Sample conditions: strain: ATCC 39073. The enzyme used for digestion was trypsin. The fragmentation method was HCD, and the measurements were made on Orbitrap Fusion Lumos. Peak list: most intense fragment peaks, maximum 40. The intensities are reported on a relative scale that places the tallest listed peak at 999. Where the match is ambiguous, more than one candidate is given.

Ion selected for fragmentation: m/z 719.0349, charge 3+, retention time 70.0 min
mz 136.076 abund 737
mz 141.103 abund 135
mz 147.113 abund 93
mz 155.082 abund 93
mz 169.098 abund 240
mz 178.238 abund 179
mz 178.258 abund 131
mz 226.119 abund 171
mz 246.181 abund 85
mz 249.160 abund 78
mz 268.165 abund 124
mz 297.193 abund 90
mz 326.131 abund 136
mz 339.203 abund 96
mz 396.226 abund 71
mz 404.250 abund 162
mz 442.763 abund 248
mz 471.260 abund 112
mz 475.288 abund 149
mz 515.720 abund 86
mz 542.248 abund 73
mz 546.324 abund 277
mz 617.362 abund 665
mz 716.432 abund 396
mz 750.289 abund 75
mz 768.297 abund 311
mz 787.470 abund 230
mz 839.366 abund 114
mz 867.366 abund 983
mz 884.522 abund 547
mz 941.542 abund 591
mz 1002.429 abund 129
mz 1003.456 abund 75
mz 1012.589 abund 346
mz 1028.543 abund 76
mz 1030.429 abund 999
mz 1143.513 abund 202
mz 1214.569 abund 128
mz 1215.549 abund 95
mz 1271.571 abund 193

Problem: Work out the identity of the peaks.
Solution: 1030.429 b9 | 867.366 b8 | 136.076 Imm-Y | 617.362 y7 | 941.542 y11 | 884.522 y10 | 716.432 y8 | 768.297 b7 | 546.324 y6 | 442.763 y10++ | 169.098 int. PA | 787.470 y9 | 1143.513 b10 | 1271.571 b12 | 226.119 int. AGP | 404.250 y4 | 475.288 y5 | 326.131 b3 | 141.103 int. PA-CO | 1002.429 a9 | 268.165 int. PAV | 839.366 a8 | 339.203 int. LAGP | 147.113 y1 | 155.082 int. GP | 515.720 b9++ | 246.181 y2 | 750.289 b7-H2O | 542.248 int. PESEV

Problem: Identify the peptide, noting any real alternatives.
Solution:
1. MGHPESEVYLAGPAVAAASAVK (99%)